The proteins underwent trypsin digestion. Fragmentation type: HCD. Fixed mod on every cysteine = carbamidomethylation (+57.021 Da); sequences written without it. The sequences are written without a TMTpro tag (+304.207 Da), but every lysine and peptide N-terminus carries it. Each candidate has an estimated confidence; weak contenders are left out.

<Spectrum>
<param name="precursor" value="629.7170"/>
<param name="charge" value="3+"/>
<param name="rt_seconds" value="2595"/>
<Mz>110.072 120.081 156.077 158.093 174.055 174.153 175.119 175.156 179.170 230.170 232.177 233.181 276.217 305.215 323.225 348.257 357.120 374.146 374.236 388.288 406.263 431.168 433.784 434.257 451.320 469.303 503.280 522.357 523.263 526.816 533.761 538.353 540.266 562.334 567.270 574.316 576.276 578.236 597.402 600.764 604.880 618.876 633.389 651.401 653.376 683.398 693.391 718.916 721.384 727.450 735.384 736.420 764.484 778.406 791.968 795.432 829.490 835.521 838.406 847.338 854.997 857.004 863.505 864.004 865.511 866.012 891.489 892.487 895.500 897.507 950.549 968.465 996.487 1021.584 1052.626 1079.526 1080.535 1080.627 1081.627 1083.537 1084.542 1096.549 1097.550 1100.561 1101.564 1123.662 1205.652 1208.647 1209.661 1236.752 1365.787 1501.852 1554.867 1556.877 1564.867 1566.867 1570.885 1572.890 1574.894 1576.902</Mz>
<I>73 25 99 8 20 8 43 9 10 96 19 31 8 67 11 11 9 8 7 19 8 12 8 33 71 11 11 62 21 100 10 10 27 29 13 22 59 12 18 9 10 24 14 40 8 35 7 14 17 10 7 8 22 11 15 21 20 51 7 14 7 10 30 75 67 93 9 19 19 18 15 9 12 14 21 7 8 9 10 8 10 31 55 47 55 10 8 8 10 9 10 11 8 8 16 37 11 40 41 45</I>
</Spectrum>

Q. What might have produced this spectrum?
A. EKADALEAK [0.99]

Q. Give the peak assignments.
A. [(526.816, "b4²⁺"), (451.320, "y1"), (305.215, "intact tag"), (522.357, "y2"), (835.521, "y5"), (651.401, "y3"), (683.398, "b7²⁺"), (434.257, "b1"), (562.334, "b5²⁺"), (618.876, "b6²⁺"), (764.484, "y4"), (1052.626, "b4"), (950.549, "y6"), (718.916, "b8²⁺"), (1021.584, "y7"), (633.389, "y3-H2O"), (469.303, "b3²⁺"), (1365.787, "b7"), (727.450, "y8²⁺"), (1123.662, "b5"), (1236.752, "b6"), (433.784, "b2²⁺"), (406.263, "a1"), (374.236, "y4-NH3²⁺")]

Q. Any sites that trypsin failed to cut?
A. 1; cleavage was missed after K2.

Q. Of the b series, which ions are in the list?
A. b1, b2, b3, b4, b5, b6, b7 and b8.

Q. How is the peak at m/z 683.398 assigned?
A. m/z 683.398 corresponds to b7²⁺, i.e. the first 7 residues (EKADALE), charge 2+.